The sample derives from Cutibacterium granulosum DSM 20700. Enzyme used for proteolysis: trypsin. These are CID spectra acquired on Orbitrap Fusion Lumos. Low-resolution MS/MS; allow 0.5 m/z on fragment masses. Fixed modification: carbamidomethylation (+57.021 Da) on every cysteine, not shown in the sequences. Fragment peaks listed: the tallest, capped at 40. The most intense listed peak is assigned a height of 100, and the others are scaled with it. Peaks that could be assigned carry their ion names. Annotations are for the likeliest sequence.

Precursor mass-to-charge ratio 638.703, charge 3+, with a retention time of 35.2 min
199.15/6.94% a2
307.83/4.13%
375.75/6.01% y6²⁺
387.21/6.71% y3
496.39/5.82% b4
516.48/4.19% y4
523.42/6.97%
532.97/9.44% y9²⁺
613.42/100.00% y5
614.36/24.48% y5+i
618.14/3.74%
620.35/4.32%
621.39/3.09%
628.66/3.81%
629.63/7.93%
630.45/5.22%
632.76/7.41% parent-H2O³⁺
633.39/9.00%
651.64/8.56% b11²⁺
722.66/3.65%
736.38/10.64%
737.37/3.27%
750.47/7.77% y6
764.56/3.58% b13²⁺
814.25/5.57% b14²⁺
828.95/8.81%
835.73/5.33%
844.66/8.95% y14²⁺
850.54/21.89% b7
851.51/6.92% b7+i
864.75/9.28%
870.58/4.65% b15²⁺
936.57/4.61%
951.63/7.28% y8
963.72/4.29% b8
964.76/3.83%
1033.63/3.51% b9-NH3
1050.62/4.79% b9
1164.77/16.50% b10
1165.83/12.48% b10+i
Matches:
- IILRPQEISNHPEVIR (confident)
Formula: C85H144N26O24
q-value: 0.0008
Measured neutral mass: 1913.087 Da
Peptide ends: one end was not made by the enzyme
Stretches of unproven order: L3-R4, P5-E7